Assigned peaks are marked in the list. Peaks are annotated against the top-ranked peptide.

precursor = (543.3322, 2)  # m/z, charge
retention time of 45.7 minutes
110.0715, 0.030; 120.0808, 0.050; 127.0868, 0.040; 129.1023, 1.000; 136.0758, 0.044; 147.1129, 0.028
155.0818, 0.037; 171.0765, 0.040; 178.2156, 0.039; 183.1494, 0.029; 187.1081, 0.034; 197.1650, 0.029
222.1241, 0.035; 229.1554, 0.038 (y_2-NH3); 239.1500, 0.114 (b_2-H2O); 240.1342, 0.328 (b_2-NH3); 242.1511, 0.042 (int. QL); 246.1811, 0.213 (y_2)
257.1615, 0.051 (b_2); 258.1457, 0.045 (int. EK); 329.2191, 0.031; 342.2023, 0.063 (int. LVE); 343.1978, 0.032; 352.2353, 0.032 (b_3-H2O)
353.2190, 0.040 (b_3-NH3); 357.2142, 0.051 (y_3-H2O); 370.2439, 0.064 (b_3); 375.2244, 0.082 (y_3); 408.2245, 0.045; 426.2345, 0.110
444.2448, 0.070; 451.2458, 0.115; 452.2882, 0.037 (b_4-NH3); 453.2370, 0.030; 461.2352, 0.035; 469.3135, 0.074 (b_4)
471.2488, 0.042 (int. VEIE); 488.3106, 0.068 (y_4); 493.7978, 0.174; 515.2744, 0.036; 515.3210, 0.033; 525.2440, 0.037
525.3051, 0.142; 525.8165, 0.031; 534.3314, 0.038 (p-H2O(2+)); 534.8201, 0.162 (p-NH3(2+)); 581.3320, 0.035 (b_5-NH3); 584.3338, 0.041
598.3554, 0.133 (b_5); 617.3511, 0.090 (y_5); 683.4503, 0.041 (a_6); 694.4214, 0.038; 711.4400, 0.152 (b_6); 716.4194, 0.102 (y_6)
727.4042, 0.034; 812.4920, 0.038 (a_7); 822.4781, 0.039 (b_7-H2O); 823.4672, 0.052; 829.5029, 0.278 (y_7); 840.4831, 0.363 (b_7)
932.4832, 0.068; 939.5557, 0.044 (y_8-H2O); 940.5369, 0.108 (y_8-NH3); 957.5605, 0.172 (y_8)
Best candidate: KQLVEIEKV
Reliability: near certain, 99%
Modifications: none; Error: +0.6 ppm; Intensity explained: 55%; Cleavages seen: 7 of 8; Residues whose order the peaks leave open: K8-V9

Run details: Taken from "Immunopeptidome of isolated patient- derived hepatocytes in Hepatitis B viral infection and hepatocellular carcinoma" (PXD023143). The sample analysed here came from Homo sapiens. Sample details: extract: HLA-I bound peptides (immunoprecipitation). Note that the peptides were measured with no protease digestion. Mass spectrometer: Orbitrap Fusion Lumos. Fragmentation method: HCD.